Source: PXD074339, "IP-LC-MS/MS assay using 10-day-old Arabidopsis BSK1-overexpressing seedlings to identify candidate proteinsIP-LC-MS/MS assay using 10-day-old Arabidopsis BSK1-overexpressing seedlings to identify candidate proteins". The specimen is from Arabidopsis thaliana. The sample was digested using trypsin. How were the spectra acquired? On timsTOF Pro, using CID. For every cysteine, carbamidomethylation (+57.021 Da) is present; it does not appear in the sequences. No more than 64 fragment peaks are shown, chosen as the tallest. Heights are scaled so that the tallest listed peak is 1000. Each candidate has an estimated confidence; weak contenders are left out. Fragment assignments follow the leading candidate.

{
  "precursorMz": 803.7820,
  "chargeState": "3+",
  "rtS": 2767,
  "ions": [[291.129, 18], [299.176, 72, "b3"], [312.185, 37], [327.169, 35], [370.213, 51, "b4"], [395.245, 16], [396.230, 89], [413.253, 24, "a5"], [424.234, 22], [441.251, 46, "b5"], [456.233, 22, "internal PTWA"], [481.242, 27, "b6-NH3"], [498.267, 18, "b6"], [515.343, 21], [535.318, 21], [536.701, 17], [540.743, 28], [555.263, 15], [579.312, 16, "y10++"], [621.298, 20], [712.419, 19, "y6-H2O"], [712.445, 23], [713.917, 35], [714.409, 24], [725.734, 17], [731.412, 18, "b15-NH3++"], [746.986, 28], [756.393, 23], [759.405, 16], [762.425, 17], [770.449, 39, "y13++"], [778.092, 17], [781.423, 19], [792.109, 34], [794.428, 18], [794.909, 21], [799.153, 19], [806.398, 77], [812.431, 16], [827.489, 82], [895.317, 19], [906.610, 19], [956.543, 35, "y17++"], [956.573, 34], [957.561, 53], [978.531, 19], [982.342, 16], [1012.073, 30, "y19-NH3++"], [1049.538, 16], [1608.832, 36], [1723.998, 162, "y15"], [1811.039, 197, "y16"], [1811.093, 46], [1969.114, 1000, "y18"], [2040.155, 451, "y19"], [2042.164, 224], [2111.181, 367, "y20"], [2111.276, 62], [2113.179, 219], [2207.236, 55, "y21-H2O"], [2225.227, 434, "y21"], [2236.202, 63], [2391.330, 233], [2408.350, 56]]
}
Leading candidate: ALNAAGTSAILRLPENSPTWAKK - 90%
Modified residues: none; Chemical formula: C107H177N31O32; Theoretical neutral mass: 2408.3176 Da; Precursor mass error: +2.7 ppm; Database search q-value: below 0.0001; Measured neutral mass: 2408.324 Da